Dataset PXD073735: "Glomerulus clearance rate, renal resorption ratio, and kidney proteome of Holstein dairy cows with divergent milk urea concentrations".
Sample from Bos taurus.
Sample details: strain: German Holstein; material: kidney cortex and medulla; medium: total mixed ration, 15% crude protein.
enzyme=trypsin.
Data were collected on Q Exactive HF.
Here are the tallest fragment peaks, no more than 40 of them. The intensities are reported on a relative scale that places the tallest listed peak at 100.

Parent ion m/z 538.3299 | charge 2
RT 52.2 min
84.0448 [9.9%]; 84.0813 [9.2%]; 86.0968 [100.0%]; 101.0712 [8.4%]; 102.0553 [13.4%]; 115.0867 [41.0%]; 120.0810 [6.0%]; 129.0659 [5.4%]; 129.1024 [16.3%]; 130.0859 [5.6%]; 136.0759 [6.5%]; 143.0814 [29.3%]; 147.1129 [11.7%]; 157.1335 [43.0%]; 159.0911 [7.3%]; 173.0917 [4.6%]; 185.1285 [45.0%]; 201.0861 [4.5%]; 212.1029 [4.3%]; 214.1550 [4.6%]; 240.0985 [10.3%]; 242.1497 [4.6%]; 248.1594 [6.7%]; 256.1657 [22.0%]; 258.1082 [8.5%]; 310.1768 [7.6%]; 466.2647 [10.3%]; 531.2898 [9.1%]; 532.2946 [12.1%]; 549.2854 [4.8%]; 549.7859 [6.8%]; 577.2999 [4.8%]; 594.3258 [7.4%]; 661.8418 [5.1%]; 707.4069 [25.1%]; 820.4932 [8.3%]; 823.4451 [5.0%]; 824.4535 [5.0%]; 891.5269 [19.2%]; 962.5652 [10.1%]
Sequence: IAAILQGVYK, probability 99%
Modifications: none
Chemical formula: C51H86N12O13
Precursor mass error: +1.4 ppm
Intensity explained: 79%
Backbone bonds with an ion: 8 of 9
From protein: Acyl-CoA dehydrogenase family member 10 (LOC511425, A0AAA9TJ26)
Location: 624-633
Protein's organism: Bos taurus
Observed mass: 1074.645 Da
Order not shown by the fragments: G7-V8
Ion assignments:
| m/z | ion |
|---|---|
| 147.1129 | y1 |
| 310.1768 | y2 |
| 466.2647 | y4 |
| 594.3258 | y5 |
| 707.4069 | y6 |
| 820.4932 | y7 |
| 891.5269 | y8 |
| 962.5652 | y9 |
| 185.1285 | b2 |
| 256.1657 | b3 |
| 129.1024 | y1-H2O |
| 130.0859 | y1-NH3 |
| 577.2999 | y5-NH3 |
| 157.1335 | a2 |
| 115.0867 | int AA-CO |
| 143.0814 | int AA |
| 214.1550 | int LQ-CO |
| 242.1497 | int LQ |
| 84.0448 | immonium Q-NH3 |
| 84.0813 | immonium K-NH3 |
| 86.0968 | immonium L/I |
| 101.0712 | immonium Q |
| 136.0759 | immonium Y |